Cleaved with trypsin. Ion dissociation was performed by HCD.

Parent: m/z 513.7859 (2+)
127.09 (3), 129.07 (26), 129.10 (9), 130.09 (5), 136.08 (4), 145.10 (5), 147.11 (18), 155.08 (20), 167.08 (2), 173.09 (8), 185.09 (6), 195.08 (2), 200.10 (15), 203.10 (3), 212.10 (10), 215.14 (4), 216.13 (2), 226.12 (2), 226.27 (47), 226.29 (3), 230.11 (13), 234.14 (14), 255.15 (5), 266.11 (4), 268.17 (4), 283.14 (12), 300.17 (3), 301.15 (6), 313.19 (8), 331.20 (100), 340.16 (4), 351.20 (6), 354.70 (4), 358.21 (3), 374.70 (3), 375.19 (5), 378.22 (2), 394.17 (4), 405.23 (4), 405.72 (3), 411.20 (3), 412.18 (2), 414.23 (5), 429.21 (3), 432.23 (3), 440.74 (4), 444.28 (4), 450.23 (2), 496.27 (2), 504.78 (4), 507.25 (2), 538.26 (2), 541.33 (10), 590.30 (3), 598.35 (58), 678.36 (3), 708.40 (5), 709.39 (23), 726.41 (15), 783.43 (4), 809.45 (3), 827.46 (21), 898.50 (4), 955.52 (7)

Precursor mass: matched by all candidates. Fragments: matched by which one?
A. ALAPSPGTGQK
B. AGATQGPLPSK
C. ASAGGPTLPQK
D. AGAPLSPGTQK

Answer: B, AGATQGPLPSK. The matched b and y ions number 2 for A, 15 for B, 3 for C and 7 for D.

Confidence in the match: 0.90
Explained peaks: GP-CO internal 127.09, b2 129.07, y1-H2O 129.10, y1-NH3 130.09, AT-CO internal 145.10, y1 147.11, GP internal 155.08, PS-H2O internal 167.08, AT internal 173.09, PS internal 185.09, b3 200.10, TQ-H2O internal 212.10, y2-H2O 216.13, TQ internal 230.11, y2 234.14, GPL internal 268.17, b4-H2O 283.14, b4 301.15, y3-H2O 313.19, y3 331.20, y7-H2O++ 354.70, y8-H2O++ 405.23, y8-NH3++ 405.72, b5-H2O 411.20, b5-NH3 412.18, y8++ 414.23, b5 429.21, y9-H2O++ 440.74, y4 444.28, prec-H2O++ 504.78, y5 541.33, y6 598.35, b8-H2O 678.36, y7-H2O 708.40, y7-NH3 709.39, y7 726.41, y8-H2O 809.45, y8 827.46, y9 898.50, y10 955.52